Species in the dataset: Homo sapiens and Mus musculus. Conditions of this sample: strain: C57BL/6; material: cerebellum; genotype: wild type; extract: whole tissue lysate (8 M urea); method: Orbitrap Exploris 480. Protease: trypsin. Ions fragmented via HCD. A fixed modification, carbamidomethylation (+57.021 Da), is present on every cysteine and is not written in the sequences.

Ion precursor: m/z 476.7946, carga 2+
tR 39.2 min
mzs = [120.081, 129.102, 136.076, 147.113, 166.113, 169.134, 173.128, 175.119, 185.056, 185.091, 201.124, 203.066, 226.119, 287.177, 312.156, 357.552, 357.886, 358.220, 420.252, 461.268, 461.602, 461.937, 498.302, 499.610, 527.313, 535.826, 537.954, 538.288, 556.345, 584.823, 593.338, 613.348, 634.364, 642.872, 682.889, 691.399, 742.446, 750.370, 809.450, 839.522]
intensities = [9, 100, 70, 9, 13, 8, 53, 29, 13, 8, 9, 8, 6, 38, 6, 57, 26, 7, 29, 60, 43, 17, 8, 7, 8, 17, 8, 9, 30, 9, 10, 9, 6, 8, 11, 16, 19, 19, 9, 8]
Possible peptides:
#1 LPSVPQIAK (90%)
PTMs: none
Formula: C44H77N11O12
Error: -0.7 ppm
Matched intensity: 24%
Bond coverage: 4 of 8
Precursor neutral mass: 951.575 Da
Order not fixed by the main ion series: S3-V4, P5-A8
Annotated peaks: 129.102 [y1-H2O], 147.113 [y1], 201.124 [y2-NH3], 420.252 [y8++], 556.345 [y5], 742.446 [y7]